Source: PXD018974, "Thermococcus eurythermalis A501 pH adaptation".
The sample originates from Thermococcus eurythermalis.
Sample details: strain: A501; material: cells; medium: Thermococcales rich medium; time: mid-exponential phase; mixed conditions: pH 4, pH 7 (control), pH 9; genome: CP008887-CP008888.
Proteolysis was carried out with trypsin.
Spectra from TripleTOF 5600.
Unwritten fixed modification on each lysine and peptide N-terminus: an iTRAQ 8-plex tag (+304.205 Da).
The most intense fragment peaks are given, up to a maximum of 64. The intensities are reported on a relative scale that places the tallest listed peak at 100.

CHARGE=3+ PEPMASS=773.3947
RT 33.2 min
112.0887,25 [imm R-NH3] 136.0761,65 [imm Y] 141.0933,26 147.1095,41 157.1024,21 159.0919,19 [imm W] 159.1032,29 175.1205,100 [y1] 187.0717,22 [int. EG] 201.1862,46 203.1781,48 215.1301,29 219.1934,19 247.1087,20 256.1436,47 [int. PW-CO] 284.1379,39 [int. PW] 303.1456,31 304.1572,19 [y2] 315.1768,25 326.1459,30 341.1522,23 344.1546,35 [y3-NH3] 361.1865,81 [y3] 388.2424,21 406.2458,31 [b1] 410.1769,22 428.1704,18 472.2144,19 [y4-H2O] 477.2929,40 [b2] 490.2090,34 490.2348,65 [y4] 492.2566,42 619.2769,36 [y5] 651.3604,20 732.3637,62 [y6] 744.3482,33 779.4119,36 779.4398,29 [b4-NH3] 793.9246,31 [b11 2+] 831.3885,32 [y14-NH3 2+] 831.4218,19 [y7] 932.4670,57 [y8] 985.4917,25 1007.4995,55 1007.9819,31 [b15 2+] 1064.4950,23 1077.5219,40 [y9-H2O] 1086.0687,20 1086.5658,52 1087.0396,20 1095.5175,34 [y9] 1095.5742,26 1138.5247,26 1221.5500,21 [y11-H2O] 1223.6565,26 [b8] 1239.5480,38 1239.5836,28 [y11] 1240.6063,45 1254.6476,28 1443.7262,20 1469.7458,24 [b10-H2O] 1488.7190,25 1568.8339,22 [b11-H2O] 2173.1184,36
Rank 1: TAYRPWGSYTVLEEGER, probability 0.99
Elemental formula: C97[13C]7H156N27[15N]O32
Calculated monoisotopic mass: 2317.1646 Da
Backbone bonds with an ion: 12 of 16
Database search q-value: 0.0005
Source protein: mannose-1-phosphate guanylyltransferase (cpsB, A0A097QU66)
Protein positions: 355-371